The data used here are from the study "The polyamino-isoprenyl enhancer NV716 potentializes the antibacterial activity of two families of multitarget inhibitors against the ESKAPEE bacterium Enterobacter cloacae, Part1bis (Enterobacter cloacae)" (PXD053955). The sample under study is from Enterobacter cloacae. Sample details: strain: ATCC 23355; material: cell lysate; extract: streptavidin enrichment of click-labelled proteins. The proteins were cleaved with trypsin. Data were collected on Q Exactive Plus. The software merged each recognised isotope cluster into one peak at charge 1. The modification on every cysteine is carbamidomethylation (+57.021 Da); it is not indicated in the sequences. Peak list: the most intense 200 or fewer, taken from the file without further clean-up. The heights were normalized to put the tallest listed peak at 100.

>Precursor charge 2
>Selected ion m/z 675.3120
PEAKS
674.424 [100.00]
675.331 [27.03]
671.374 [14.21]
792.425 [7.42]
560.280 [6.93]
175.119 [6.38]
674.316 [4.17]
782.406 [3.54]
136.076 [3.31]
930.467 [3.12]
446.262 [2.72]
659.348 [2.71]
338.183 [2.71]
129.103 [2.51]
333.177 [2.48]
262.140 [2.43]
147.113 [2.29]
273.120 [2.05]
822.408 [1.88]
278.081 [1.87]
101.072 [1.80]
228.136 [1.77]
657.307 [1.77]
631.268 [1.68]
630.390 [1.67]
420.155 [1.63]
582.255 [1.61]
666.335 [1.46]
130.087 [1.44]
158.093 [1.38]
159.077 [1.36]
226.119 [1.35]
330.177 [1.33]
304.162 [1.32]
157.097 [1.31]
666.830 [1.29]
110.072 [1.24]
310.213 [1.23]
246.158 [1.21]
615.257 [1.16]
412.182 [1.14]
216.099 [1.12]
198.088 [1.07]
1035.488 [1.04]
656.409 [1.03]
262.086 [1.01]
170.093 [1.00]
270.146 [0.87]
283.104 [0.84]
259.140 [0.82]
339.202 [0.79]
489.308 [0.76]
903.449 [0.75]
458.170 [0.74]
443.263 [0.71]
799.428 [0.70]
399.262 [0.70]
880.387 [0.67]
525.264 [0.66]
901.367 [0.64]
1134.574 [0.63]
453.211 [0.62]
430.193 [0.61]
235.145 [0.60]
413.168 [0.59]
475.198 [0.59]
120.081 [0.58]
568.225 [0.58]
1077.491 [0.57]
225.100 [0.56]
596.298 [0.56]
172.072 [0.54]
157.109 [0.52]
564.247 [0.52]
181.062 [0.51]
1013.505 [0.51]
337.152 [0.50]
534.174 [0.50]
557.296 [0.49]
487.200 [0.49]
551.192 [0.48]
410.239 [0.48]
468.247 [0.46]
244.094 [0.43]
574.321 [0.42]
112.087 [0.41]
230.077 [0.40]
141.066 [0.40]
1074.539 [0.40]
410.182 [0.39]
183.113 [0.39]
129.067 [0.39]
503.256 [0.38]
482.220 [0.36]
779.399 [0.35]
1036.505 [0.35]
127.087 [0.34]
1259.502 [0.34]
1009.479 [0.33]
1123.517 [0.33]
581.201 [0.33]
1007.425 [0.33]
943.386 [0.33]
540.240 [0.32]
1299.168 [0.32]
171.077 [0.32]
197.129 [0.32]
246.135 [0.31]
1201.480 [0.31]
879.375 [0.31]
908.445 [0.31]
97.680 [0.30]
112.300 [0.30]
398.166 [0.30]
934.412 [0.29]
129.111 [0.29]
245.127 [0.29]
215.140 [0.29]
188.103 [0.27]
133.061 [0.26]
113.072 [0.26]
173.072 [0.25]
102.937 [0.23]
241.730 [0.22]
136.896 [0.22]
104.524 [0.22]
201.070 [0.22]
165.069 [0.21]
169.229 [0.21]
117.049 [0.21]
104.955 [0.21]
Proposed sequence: TGNM[Oxidation]MQPQLADK, 0.99
Mods: oxidation on M4
Chemical formula: C54H92N16O20S2
Theoretical neutral mass: 1348.6115 Da
Error: -1.5 ppm
Intensity explained: 18%
Bonds covered: 10 of 11
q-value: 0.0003
From protein: Valine--tRNA ligase (valS, A0A7H8UDD4)
Organism: Enterobacter cloacae
Measured neutral mass: 1348.609 Da
Residues whose order the peaks leave open: T1-G2
Assigned peaks:
- 101.072: imm Q
- 129.103: y1-H2O
- 130.087: y1-NH3
- 141.066: b2-H2O
- 147.113: y1
- 159.077: b2
- 245.127: a3
- 262.140: y2
- 273.120: b3
- 333.177: y3
- 339.202: int(PQL)
- 410.239: int(PQLA)
- 420.155: b4
- 446.262: y4
- 487.200: b5-CH4SO
- 525.264: int(PQLAD)
- 534.174: b5-NH3
- 551.192: b5
- 557.296: y5-NH3
- 574.321: y5
- 615.257: b6-CH4SO
- 671.374: y6
- 782.406: y7-NH3
- 799.428: y7
- 930.467: y8
- 1013.505: y9-CH4SO